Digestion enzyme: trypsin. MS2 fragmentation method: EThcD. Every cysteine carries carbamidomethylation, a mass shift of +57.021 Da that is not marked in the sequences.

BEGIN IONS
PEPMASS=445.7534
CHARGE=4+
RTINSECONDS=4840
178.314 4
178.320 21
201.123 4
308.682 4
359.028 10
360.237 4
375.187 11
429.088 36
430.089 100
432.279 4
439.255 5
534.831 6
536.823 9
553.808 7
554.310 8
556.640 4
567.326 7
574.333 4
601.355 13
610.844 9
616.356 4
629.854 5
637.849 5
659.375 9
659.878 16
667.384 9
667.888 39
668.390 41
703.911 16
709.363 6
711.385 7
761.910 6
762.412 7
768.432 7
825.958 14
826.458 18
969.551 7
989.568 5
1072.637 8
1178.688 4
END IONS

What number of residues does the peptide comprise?
15 amino acid residues.

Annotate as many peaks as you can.
201.123: a2
360.237: z3
375.187: c3
536.823: c9++
601.355: c5
629.854: c11++
703.911: z12++
709.363: z6
711.385: c12++
761.910: c13++
762.412: c13++ isotope
768.432: z13++
825.958: c14++
826.458: c14++ isotope
1072.637: c9

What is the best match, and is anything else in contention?
IDELIKPVFDAYTKK
Match confidence: firm, 99%

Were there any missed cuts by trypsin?
The number of missed sites is 1: after K14.

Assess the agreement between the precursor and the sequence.
Taking 445.7527 as the calculated m/z, the error equals +1.5 ppm.

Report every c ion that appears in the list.
c3, c5, c9, c11, c12, c13 and c14.